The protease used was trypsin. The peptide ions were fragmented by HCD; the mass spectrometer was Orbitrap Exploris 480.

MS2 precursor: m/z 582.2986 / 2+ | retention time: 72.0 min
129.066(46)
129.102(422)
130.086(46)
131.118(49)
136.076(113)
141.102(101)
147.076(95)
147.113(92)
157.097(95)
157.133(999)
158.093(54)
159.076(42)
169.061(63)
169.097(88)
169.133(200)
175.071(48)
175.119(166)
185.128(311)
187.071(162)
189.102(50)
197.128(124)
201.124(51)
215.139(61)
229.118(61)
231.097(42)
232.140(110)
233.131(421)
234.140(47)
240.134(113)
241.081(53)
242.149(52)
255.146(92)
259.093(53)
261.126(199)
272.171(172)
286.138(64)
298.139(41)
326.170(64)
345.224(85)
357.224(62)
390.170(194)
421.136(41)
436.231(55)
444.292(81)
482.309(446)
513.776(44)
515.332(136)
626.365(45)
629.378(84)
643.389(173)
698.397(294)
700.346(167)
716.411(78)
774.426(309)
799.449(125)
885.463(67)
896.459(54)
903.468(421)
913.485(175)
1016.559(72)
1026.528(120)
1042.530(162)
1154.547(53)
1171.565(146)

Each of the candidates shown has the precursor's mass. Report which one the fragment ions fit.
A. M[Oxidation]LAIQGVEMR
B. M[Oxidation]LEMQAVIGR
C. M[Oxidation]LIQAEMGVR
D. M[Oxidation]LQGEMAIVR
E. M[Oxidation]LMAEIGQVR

Final answer: B, M[Oxidation]LEMQAVIGR. Series b and y, matched ions: 4 for A, 11 for B, 4 for C, 4 for D and 4 for E.

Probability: 99%
Ions assigned:
158.093,y1-NH3
175.119,y1
197.128,b2-CH4SO
232.140,y2
233.131,a2
261.126,b2
326.170,b3-CH4SO
345.224,y3
390.170,b3
444.292,y4
515.332,y5
626.365,y6-NH3
643.389,y6
774.426,y7
885.463,y8-H2O
903.468,y8
1016.559,y9